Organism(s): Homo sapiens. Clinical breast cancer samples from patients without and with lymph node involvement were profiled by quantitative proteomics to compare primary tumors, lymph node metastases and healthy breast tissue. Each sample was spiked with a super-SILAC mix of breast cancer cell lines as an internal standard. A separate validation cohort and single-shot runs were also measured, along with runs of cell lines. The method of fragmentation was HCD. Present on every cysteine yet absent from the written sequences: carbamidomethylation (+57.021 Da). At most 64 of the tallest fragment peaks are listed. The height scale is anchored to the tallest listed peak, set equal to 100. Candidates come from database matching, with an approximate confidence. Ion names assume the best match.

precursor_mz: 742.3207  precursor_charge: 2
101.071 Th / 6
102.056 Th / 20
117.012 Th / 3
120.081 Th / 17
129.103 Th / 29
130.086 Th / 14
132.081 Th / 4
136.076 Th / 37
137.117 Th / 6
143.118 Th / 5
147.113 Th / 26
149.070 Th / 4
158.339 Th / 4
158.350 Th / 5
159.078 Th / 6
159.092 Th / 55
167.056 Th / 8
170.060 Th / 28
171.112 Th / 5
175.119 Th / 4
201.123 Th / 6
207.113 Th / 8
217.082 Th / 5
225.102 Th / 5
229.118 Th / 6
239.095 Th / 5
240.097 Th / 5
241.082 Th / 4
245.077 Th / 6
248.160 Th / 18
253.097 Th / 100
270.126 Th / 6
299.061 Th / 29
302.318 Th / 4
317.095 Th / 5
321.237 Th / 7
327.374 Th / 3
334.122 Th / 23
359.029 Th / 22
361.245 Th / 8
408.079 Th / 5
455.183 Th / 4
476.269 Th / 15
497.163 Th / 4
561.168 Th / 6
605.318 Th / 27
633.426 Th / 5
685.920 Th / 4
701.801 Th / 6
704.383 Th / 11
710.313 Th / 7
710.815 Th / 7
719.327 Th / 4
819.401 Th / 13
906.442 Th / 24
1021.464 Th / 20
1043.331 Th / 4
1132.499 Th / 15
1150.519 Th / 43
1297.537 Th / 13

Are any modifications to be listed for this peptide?
Affirmative: oxidation on M2.

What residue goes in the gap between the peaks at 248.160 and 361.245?
The step is 113.085; leucine or isoleucine (L/I) has residue mass 113.084 and matches it.

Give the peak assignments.
y1+ +K 147.113
y2+ +T 248.160
y3+ +L 361.245
y4+ +D 476.269
y5+ +E 605.318
y6+ +V 704.383
y7+ +D 819.401
y8+ +S 906.442
y9+ +D 1021.464
y10+ +E 1150.519
y11+ +M(+15.99) 1297.537
b2+ +WM(+15.99) 334.122
y1-H2O+ 129.103
y1-NH3+ 130.086
y10-H2O+ 1132.499
b2-CH4SO+ 270.126
precursor-CH4SO++ 710.313
int(VE-CO) 201.123
int(ED-CO) 217.082
int(VE) 229.118
int(ED) 245.077
imm. E 102.056
imm. W 159.092
precursor-CH4SO++ 13C 710.815

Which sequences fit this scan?
WM(+15.99)EDSDVEDLTK [secure, 99%]